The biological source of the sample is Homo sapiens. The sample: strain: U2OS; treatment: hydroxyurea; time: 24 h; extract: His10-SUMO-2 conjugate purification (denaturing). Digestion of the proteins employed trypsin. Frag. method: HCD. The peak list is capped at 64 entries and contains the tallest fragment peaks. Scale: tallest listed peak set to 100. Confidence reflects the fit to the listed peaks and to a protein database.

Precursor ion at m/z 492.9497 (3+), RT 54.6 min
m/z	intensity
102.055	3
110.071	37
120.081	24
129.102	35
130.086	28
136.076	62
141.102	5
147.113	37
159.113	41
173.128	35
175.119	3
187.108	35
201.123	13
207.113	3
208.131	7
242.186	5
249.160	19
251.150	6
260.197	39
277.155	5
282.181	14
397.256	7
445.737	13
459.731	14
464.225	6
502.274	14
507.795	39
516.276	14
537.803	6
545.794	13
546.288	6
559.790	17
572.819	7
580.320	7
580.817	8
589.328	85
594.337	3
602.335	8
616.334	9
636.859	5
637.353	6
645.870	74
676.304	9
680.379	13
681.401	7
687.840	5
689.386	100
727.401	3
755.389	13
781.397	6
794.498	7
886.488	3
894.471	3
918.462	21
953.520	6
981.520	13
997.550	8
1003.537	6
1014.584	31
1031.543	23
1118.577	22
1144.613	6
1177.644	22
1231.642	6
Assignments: 147.113 is y1, 260.197 is y2, 397.256 is y3, 794.498 is y7, 1014.584 is y9, 507.795 is y9++, 1177.644 is y10, 589.328 is y10++, 645.870 is y11++, 689.386 is y12++, 187.108 is b2, 129.102 is y1-H2O, 130.086 is y1-NH3, 242.186 is y2-H2O, 997.550 is y9-NH3, 580.817 is y10-NH3++, 637.353 is y11-NH3++, 680.379 is y12-H2O++, 282.181 is b3-H2O, 159.113 is a2, 173.128 is SL-CO internal, 201.123 is SL internal, 249.160 is LY-CO internal, 251.150 is HL internal, 277.155 is LY internal, 110.071 is imm. H, 136.076 is imm. Y
Plausible peptides:
* VSLYGYLRGAHLK, 99%
Modified residues: none; Molecular formula: C69H109N19O17; Calculated monoisotopic mass: 1475.8249 Da; Mass error: +1.6 ppm; Bonds covered: 8 of 12; Organism: Homo sapiens; Observed mass: 1475.827 Da; Order not fixed by the main ion series: G5-Y6, L7-A10